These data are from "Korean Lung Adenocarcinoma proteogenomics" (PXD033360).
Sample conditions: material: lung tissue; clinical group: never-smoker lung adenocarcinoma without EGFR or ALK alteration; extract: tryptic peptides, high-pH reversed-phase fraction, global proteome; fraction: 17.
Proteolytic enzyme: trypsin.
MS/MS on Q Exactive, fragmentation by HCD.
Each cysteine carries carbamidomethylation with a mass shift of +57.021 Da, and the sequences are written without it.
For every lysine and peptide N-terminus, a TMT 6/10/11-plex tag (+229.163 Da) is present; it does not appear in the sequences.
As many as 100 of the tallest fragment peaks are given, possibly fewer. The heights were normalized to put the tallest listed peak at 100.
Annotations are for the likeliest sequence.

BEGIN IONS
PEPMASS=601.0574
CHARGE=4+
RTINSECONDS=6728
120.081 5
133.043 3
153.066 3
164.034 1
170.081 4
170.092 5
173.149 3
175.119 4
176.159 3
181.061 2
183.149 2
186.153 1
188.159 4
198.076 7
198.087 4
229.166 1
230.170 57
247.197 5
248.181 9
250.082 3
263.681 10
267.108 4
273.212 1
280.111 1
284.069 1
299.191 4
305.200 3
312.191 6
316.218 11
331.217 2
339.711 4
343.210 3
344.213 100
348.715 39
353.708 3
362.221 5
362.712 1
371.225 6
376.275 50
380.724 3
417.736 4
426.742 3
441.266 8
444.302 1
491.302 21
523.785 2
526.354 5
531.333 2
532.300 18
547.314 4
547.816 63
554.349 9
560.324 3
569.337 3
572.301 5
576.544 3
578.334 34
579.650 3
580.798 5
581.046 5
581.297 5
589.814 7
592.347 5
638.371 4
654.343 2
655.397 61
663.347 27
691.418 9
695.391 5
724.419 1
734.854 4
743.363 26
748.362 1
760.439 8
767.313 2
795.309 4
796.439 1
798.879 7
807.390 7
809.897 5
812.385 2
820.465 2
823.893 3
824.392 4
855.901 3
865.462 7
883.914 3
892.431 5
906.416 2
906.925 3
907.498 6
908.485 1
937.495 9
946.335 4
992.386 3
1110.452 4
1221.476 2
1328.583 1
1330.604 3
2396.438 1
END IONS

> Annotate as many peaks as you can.
376.275  y1
491.302  y2
578.334  y3
691.418  y4
820.465  y5
907.498  y6
532.300  y7^2+
589.814  y8^2+
663.347  y9^2+
743.363  y10^2+
807.390  y11^2+
344.213  b1
441.266  b2
554.349  b3
560.324  y3-H2O
523.785  y7-NH3^2+
581.297  y8-NH3^2+
654.343  y9-H2O^2+
734.854  y10-NH3^2+
798.879  y11-NH3^2+
724.419  b5-CH4SO
316.218  a1
526.354  a3
120.081  imm F
133.043  imm C(cam)
230.170  cleaved tag

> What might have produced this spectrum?
NPIM[+15.9949]SQCFDRSELSDK (90%)